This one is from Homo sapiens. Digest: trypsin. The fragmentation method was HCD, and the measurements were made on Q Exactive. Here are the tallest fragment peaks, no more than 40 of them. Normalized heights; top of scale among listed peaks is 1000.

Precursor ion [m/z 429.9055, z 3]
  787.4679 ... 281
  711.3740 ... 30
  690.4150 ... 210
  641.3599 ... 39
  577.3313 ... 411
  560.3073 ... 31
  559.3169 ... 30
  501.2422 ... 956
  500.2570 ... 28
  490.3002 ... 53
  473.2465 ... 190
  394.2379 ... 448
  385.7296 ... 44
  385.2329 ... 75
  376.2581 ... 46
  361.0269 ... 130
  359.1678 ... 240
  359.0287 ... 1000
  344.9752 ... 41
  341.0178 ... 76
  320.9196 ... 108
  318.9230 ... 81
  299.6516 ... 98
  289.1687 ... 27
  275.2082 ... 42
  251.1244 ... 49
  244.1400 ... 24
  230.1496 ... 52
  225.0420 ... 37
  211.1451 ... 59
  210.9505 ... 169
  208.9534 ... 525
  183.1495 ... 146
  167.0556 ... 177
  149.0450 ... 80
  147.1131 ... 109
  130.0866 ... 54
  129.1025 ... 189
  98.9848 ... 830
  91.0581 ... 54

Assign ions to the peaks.
y1-H2O 129.1025; y1-NH3 130.0866; y1 147.1131; internal PL-CO 183.1495; internal PL 211.1451; internal TK 230.1496; b2 244.1400; b5 2+ 251.1244; y2 275.2082; y5 2+ 289.1687; b6 2+ 299.6516; b3 359.1678; y3 376.2581; y7-H2O 2+ 385.2329; y7 2+ 394.2379; a5 473.2465; y4 490.3002; b5 501.2422; y5-H2O 559.3169; y5-NH3 560.3073; y5 577.3313; internal PLSNTK 641.3599; y6 690.4150; b7 711.3740; y7 787.4679

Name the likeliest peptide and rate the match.
RSN[Deamidated]AAPLSNTKK
How sure: 0.99
Other candidates: -

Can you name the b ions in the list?
b2, b3, b5, b6 and b7.

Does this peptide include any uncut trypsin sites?
The sequence shows 2: after R1 and K11.